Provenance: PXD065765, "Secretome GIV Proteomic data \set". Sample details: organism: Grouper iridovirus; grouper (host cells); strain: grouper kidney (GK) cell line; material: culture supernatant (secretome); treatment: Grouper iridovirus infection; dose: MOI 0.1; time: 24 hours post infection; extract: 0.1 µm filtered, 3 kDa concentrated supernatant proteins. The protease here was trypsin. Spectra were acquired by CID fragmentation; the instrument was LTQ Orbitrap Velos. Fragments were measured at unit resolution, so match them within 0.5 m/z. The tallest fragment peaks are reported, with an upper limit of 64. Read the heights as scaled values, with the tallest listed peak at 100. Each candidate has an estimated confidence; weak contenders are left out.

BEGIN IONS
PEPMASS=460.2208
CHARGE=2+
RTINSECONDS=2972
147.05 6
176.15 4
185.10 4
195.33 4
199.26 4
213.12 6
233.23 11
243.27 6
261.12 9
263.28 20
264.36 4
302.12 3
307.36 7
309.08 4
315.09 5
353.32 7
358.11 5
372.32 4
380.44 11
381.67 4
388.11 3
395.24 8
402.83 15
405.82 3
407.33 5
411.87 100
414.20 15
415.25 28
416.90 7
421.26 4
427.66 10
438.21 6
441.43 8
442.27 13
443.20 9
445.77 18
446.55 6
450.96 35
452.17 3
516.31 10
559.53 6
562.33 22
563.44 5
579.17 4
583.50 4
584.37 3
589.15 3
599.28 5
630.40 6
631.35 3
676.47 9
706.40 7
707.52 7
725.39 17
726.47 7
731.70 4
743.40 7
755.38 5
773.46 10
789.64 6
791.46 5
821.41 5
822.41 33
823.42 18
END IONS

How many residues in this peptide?
It contains 9 residues.

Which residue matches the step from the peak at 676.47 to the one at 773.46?
Peak-to-peak difference 96.99; matches proline (P), residue mass 97.05.

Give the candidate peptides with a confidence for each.
NKDM[+15.9949]GGGPK (prob. 99%)

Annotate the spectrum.
415.25 = y5+ | 243.27 = b2+ | 676.47 = b7+ | 773.46 = b8+ | 755.38 = b8-H2O+ | 562.33 = y6+ or b5+ | 450.96 = prec-H2O++

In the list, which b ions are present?
b2, b7 and b8.

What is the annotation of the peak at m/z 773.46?
m/z 773.46 is due to b8+, that is, the first 8 residues (NKDMGGGP), charge 1+.

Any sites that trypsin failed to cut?
1, on the C-terminal side of K2.